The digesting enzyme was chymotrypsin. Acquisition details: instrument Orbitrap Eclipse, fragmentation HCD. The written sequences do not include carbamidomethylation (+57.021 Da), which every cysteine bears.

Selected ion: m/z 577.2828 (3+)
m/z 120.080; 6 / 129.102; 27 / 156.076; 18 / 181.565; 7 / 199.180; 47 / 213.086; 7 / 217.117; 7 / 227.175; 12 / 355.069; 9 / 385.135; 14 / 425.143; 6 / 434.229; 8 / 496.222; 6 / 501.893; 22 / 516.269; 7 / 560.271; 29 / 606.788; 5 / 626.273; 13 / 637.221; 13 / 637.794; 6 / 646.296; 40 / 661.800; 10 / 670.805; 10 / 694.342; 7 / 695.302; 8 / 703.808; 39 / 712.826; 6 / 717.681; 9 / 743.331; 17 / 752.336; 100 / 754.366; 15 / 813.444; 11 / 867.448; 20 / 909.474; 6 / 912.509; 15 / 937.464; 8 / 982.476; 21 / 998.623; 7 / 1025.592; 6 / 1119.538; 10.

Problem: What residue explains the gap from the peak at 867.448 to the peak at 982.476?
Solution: A gap of 115.028 fits aspartate (D), residue mass 115.027.

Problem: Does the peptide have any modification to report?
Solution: Negative.

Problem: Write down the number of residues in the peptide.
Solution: 14 residues.

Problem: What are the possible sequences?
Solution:
1. ILPDGDHDLKRCQY (secure, 99%)

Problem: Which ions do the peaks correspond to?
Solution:
a2 199.180
PD internal 213.086
b2 227.175
PDGD internal 385.135
DGDH internal 425.143
y6(2+) 434.229
y12(3+) 501.893
y8(2+) 560.271
y4 626.273
PDGDHD internal 637.221
y10(2+) 646.296
y11-NH3(2+) 695.302
y11(2+) 703.808
y12-H2O(2+) 743.331
y12(2+) 752.336
y5 754.366
y6 867.448
y7 982.476
y8 1119.538